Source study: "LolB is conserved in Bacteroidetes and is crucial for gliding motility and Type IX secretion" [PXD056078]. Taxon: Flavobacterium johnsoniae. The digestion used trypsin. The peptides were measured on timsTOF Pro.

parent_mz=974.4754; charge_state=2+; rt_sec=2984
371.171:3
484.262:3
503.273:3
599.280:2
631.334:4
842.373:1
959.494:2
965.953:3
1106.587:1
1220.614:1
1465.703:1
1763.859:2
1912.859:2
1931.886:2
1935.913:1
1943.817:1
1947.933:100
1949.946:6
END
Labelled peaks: 503.273 -> y4, 631.334 -> y5, 959.494 -> y8, 1106.587 -> y9, 1220.614 -> y10, 1763.859 -> y14, 371.171 -> b3, 484.262 -> b4, 599.280 -> b5, 842.373 -> b7, 965.953 -> p-NH3(2+), 1947.933 -> p
Sequence: SPWIDENFNTIQAWAR (confidence 99%)
PTMs: none | Error: +4.5 ppm | Explained intensity: 90% | Bond coverage: 9 of 15 | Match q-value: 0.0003 | Observed mass: 1946.936 Da | Termini: one end was not made by the enzyme | Residues whose order the peaks leave open: S1-P2, N9-I11, A13-R16